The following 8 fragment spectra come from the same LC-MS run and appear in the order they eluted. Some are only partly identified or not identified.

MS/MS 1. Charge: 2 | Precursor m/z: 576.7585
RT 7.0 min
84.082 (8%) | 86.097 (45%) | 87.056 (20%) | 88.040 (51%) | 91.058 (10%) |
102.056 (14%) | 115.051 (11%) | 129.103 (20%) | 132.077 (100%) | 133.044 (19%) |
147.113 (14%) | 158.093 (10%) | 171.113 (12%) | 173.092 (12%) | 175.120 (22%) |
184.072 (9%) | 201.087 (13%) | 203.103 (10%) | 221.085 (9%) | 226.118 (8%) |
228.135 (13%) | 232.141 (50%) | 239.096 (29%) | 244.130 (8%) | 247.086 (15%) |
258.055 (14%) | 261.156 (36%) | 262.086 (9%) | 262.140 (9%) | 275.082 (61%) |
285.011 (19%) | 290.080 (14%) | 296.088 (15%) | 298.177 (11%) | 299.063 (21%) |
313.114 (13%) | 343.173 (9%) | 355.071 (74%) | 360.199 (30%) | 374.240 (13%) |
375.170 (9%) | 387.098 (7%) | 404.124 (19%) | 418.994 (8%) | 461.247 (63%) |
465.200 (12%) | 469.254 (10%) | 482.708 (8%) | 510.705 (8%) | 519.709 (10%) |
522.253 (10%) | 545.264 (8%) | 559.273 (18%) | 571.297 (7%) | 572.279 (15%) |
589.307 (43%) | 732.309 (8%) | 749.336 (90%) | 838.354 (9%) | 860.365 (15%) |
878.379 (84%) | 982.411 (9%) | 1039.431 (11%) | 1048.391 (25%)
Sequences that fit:
1. LGGSGGSN[Deamidated]GSSSGK (0.75)
Peak annotations: 84.082 is imm(K-NH3); 86.097 is imm(L/I); 129.103 is y1-H2O; 147.113 is y1; 171.113 is b2; 228.135 is b3; 522.253 is y6; 838.354 is y10; 982.411 is y12; 1039.431 is y13

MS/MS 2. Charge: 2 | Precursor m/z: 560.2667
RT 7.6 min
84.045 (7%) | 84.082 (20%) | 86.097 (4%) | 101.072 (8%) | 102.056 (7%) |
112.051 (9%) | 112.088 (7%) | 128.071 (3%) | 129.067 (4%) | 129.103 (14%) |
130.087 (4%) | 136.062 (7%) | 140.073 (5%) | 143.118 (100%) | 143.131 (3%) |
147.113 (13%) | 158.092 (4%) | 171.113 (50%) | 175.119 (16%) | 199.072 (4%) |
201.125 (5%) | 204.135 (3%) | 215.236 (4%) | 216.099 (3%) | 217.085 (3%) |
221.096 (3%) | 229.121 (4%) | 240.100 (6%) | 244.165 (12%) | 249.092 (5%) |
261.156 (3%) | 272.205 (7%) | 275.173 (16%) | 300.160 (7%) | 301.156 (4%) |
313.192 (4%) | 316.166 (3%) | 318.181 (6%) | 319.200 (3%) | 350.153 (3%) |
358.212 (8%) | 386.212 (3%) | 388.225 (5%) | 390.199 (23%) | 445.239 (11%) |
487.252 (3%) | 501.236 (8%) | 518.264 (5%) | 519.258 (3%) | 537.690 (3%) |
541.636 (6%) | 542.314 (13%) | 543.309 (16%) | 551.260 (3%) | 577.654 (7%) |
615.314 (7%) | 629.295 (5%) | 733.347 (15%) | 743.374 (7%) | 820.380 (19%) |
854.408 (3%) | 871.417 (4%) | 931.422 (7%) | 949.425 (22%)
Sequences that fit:
1. AVESSQQN[Deamidated]GAK (0.99)
Share of listed intensity explained: 63%
Organism: Homo sapiens
Order taken from the database: A1-V2, S5-Q6, G9-A10
Peak annotations: 84.045 is imm(E-H2O); 84.082 is imm(K-NH3); 101.072 is imm(Q); 102.056 is imm(E); 129.067 is GA internal; 129.103 is y1-H2O; 130.087 is y1-NH3; 143.118 is a2; 147.113 is y1; 171.113 is b2; 199.072 is ES-H2O internal; 201.125 is y2-NH3; 216.099 is SQ internal; 217.085 is ES internal; 229.121 is VE internal; 275.173 is y3; 300.160 is b3; 390.199 is y4; 501.236 is y5-NH3; 518.264 is y5; 551.260 is precursor-H2O(2+); 629.295 is y6-NH3; 733.347 is y7; 820.380 is y8; 931.422 is y9-H2O; 949.425 is y9

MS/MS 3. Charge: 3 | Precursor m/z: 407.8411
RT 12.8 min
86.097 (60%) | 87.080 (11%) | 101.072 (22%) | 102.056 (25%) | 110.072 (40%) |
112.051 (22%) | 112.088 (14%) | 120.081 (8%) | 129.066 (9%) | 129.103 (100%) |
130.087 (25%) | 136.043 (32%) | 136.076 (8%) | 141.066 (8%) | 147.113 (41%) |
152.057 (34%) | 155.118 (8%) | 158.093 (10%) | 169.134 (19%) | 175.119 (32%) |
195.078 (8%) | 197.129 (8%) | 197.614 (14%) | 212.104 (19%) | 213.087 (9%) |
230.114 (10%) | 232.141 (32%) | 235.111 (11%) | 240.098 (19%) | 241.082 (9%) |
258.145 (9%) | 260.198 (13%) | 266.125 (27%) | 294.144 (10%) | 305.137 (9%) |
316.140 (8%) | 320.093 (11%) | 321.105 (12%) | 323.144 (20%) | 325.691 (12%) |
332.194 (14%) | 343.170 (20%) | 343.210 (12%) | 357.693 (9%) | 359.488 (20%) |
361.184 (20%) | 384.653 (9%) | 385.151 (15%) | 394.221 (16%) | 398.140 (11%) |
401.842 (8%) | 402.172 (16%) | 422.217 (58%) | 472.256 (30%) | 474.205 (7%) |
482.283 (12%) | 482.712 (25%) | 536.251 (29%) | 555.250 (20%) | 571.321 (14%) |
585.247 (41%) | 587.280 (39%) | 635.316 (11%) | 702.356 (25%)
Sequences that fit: no confident match

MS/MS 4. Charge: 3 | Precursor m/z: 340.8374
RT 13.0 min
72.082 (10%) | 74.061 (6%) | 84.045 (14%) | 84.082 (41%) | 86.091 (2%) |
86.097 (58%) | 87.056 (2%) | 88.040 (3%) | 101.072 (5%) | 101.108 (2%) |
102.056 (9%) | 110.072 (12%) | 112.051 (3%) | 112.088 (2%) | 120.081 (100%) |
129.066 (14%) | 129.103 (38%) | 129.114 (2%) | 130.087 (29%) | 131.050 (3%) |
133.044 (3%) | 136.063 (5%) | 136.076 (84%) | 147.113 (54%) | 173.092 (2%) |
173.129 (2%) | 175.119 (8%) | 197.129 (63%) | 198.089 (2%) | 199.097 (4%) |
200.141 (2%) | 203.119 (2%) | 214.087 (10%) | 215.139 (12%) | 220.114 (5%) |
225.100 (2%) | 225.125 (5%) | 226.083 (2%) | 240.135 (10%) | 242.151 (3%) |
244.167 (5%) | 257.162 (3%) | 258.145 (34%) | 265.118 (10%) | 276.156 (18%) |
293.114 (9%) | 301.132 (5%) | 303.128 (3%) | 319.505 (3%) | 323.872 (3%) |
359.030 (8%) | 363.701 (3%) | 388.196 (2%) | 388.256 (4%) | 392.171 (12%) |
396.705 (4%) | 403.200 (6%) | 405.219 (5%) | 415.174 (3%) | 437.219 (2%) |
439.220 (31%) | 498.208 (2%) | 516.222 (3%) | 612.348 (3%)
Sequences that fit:
1. FM[Oxidation]NSHLQK (0.95)
Share of listed intensity explained: 51%
Organism: Homo sapiens
Order taken from the database: S4-H5, L6-Q7
Peak annotations: 74.061 is y1(2+); 84.045 is imm(Q-NH3); 84.082 is imm(K-NH3); 86.097 is imm(L/I); 87.056 is imm(N); 101.072 is imm(Q); 101.108 is imm(K); 110.072 is imm(H); 120.081 is imm(F); 129.103 is y1-H2O; 130.087 is y1-NH3; 147.113 is y1; 257.162 is y2-H2O; 258.145 is y2-NH3; 319.505 is precursor-CH4SO(3+); 363.701 is y6(2+); 388.256 is y3; 405.219 is y7-CH4SO(2+); 437.219 is y7(2+); 612.348 is y5

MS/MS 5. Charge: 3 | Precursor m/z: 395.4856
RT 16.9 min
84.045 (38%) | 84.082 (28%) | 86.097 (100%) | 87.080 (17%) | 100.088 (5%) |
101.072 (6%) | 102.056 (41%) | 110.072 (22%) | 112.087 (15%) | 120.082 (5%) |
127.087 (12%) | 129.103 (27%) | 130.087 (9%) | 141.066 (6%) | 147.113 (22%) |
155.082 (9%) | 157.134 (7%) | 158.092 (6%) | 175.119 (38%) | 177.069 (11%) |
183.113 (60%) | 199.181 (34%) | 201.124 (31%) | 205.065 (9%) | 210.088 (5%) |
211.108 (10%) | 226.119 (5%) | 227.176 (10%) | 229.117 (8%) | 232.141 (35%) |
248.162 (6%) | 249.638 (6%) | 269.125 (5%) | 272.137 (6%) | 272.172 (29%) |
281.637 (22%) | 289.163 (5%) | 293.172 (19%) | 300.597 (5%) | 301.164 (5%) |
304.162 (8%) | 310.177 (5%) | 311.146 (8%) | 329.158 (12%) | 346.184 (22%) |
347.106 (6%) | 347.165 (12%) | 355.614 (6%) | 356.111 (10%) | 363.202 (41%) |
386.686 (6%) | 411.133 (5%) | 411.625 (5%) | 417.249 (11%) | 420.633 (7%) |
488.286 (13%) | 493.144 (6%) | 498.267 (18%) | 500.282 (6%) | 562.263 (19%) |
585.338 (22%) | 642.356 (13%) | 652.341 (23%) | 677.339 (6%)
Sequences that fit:
1. EVVEEAENGR + an iron(III) ion in place of three protons (+52.911 Da) (site open) (0.40)
Peak annotations: 84.045 is imm(E-H2O); 102.056 is a1; 112.087 is imm(R-NH3); 158.092 is y1-NH3; 175.119 is y1; 201.124 is a2; 211.108 is b2-H2O; 229.117 is b2; 232.141 is y2; 310.177 is b3-H2O; 329.158 is y3-NH3; 346.184 is y3; 355.614 is y6-H2O(2+)

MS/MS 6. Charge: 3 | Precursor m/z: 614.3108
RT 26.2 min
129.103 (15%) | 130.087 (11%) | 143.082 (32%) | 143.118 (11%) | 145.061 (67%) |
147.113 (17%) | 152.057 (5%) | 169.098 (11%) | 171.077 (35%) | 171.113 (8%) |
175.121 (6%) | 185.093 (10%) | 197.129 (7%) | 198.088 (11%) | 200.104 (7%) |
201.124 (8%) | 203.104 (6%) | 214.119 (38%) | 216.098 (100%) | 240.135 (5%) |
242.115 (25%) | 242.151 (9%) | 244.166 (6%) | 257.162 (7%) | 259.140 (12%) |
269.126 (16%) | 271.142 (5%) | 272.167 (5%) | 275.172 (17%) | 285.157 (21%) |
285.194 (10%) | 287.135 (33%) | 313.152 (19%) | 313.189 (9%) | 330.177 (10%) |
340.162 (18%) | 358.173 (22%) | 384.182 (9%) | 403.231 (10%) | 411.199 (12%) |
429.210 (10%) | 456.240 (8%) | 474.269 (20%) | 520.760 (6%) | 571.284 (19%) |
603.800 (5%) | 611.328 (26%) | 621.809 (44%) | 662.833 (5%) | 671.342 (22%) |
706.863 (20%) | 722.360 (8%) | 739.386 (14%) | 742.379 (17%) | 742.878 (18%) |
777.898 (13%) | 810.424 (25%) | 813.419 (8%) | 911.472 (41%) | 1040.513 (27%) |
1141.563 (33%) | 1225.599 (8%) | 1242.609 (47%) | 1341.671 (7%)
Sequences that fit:
1. SGAAAAAVTTETAQHAQGAK (0.99)
Share of listed intensity explained: 86%
Organism: Homo sapiens
Order taken from the database: S1-G2, G18-A19
Peak annotations: 129.103 is y1-H2O; 130.087 is y1-NH3; 143.082 is AA internal; 143.118 is AV-CO internal; 145.061 is b2; 147.113 is y1; 171.113 is AV internal; 185.093 is TT-H2O internal; 198.088 is b3-H2O; 200.104 is AQ internal; 201.124 is y2-NH3; 203.104 is TT internal; 214.119 is AAA internal; 216.098 is b3; 242.151 is AAV internal; 257.162 is y3-H2O; 259.140 is a4; 269.126 is b4-H2O; 271.142 is GAAA internal; 275.172 is y3; 285.157 is AAAA internal; 287.135 is b4; 313.189 is AAAV internal; 330.177 is a5; 340.162 is b5-H2O; 358.173 is b5; 403.231 is y4; 411.199 is b6-H2O; 429.210 is b6; 456.240 is y9(2+); 474.269 is y5; 520.760 is y10(2+); 571.284 is y11(2+); 611.328 is y6; 621.809 is y12(2+); 662.833 is y13-NH3(2+); 671.342 is y13(2+); 706.863 is y14(2+); 722.360 is y7-NH3; 739.386 is y7; 742.379 is y15(2+); 742.878 is y15(2+) M+1; 777.898 is y16(2+); 810.424 is y8; 813.419 is y17(2+); 911.472 is y9; 1040.513 is y10; 1141.563 is y11; 1242.609 is y12; 1341.671 is y13

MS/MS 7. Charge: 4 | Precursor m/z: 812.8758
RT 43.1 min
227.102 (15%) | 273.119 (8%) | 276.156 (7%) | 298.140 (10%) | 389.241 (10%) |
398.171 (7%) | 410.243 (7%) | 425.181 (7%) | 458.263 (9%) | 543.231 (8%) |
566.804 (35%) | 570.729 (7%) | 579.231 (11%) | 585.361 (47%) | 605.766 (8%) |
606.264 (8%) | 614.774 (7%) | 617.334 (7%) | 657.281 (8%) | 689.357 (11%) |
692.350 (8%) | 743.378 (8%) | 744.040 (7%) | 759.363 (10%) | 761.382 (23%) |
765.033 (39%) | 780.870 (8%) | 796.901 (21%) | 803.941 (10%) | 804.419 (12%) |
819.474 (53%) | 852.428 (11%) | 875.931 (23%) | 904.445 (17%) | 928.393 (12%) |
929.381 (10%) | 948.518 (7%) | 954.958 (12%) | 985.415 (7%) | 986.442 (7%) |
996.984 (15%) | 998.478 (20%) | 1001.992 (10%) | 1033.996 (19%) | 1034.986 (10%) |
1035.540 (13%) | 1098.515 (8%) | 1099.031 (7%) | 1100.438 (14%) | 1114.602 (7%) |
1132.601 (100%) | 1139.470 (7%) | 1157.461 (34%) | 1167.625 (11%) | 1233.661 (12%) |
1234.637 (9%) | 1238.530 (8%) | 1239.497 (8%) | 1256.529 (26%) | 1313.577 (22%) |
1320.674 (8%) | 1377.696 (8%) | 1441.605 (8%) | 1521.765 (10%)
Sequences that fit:
1. GSGFGHNGVDGN[Deamidated]GVGQSQAGSGSTPSEPHPVLEK (0.90)
2. GSGFGHN[Deamidated]GVDGNGVGQSQAGSGSTPSEPHPVLEK (0.10)
Share of listed intensity explained: 63%
Organism: Homo sapiens
Order taken from the database: G1-H6, G8-D10, G15-Q16, S17-Q18, G20-S21, P28-H29, P30-V31, E33-K34
Peak annotations (best match): 227.102 is EP internal; 273.119 is GQS internal; 276.156 is y2; 389.241 is y3; 410.243 is y7(2+); 543.231 is b6; 566.804 is y10(2+); 570.729 is b13-NH3(2+); 579.231 is b13(2+); 585.361 is y5; 617.334 is y11(2+); 657.281 is b7; 689.357 is y13(2+); 761.382 is y15(2+); 796.901 is y16(2+); 819.474 is y7; 904.445 is y18(2+); 928.393 is b10; 948.518 is y8; 985.415 is b11; 996.984 is y20(2+); 1035.540 is y9; 1100.438 is b12; 1114.602 is y10-H2O; 1132.601 is y10; 1157.461 is b13; 1233.661 is y11; 1238.530 is b14-H2O; 1239.497 is b14-NH3; 1256.529 is b14; 1320.674 is y12; 1377.696 is y13; 1441.605 is b16; 1521.765 is y15

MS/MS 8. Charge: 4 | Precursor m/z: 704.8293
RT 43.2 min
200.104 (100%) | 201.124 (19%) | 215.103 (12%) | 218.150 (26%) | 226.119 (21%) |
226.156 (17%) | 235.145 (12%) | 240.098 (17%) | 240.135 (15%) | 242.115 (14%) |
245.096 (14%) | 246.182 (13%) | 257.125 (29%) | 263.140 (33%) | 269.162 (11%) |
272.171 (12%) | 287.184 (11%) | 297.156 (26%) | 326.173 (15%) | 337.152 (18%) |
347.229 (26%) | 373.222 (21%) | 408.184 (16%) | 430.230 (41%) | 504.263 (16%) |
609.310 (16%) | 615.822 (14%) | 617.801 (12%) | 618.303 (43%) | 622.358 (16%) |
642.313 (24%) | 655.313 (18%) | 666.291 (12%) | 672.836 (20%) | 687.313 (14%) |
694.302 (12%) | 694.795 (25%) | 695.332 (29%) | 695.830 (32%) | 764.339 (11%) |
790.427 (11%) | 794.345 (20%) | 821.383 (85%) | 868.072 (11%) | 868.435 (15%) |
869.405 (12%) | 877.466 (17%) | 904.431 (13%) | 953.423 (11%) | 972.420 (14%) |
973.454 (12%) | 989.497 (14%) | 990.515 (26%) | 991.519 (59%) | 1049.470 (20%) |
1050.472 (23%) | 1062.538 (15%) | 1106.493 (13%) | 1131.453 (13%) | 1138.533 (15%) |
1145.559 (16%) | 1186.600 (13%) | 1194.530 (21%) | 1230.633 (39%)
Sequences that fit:
1. AQGPAASAEEPKPVEAPAANSDQTVTVK with an iron(III) ion in place of three protons (+52.911 Da) (unlocalised) (0.40)
Peak annotations: 200.104 is b2; 226.119 is GPA internal; 240.098 is b3-NH3; 240.135 is PAA internal; 246.182 is y2; 257.125 is b3; 297.156 is GPAA internal; 337.152 is b4-NH3; 347.229 is y3; 408.184 is b5-NH3; 430.230 is y8-H2O(2+); 615.822 is y12(2+); 617.801 is b13(2+); 790.427 is y7; 877.466 is y8; 904.431 is y17(2+); 991.519 is y9; 1062.538 is y10; 1230.633 is y12

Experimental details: The sample originates from Homo sapiens. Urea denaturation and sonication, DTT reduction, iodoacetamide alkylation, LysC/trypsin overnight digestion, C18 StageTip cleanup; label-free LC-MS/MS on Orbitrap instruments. Sample details: treatment: vehicle (DMSO); time: 7 h; method: label-free. The proteins underwent trypsin digestion. Note that fragmentation was by HCD.